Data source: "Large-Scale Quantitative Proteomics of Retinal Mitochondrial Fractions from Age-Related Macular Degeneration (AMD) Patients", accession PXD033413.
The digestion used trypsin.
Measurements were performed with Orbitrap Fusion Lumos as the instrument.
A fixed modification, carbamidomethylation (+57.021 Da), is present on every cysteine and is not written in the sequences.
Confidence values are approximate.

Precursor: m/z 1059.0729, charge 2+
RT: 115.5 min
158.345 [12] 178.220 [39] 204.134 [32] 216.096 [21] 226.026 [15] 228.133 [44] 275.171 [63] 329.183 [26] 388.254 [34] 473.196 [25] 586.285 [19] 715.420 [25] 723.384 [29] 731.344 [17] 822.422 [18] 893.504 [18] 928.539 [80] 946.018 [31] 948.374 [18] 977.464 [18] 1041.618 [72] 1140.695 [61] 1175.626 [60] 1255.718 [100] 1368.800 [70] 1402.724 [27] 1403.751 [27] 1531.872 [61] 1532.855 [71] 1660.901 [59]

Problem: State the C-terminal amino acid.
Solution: K, that is, lysine.

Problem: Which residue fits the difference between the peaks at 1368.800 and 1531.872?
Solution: The interval measures 163.072 and matches tyrosine (Y), residue mass 163.063.

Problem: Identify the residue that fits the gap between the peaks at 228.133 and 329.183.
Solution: A residue mass of 101.048, that of threonine (T), matches the observed gap of 101.050.

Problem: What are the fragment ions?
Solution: 204.134 -> y2; 216.096 -> internal NT; 228.133 -> b2; 275.171 -> y3; 329.183 -> b3; 388.254 -> y4; 473.196 -> internal NTQE; 586.285 -> b5; 715.420 -> y7; 731.344 -> b6-H2O; 928.539 -> y9; 977.464 -> b8; 1041.618 -> y10; 1140.695 -> y11; 1255.718 -> y12; 1368.800 -> y13; 1402.724 -> b12; 1531.872 -> y14; 1660.901 -> y15

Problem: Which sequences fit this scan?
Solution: INTQEYLDVLGRPMVLAGK
Confidence: near certain, 99%
Alternatives: nothing close

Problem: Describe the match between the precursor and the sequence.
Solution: Computed m/z 1059.0748, giving -1.8 ppm error.